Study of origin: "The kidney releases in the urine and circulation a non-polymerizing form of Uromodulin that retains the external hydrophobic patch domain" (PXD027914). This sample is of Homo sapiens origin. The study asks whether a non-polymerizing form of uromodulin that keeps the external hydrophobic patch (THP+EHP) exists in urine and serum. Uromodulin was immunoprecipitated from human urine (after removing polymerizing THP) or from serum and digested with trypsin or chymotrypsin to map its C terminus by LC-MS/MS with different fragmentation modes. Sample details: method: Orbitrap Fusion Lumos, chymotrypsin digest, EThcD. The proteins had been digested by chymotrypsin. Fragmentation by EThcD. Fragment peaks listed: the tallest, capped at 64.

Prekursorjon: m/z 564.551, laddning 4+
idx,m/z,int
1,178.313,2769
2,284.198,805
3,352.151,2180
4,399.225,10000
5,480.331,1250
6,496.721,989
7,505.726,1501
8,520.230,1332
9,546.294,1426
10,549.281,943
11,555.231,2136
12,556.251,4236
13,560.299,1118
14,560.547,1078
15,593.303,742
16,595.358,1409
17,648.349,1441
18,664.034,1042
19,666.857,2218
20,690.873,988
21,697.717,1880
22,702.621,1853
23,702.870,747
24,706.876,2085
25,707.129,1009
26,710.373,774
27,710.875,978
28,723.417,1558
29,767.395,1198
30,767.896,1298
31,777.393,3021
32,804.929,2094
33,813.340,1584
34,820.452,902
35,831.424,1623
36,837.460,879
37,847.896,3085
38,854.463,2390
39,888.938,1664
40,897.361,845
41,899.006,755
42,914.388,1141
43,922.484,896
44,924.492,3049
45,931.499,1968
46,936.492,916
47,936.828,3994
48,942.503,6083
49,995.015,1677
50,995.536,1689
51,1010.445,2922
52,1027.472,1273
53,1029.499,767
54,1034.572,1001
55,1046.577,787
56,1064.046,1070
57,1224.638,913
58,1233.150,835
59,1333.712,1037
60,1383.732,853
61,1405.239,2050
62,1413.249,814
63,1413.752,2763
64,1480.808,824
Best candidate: IHVLDQNSNVSRVEVGPKTY (firm, 99%)
Calculated monoisotopic mass: 2254.1706 Da
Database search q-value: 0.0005
Source protein: Major vault protein (MVP, Q14764)
Position in protein: 16-35
Taxon: Homo sapiens
Precursor neutral mass: 2254.175 Da
Stretches of unproven order: I1-H2, V3-L4, N9-V10, G16-P17
Fragment assignments:
ion	m/z
c4	480.331
z5	549.281
z10++	560.299
c5	595.358
z6	648.349
c18+++	664.034
z12++	666.857
c12++	690.873
c19+++	697.717
z13++	710.373
z13++ 13C	710.875
c6	723.417
z14++	767.395
z14++ 13C	767.896
z7	777.393
c14++	804.929
z15++	831.424
c7	837.460
c15++	854.463
z16++	888.938
c8	924.492
c17++	931.499
z18++	995.015
c11	1224.638
z12+H	1333.712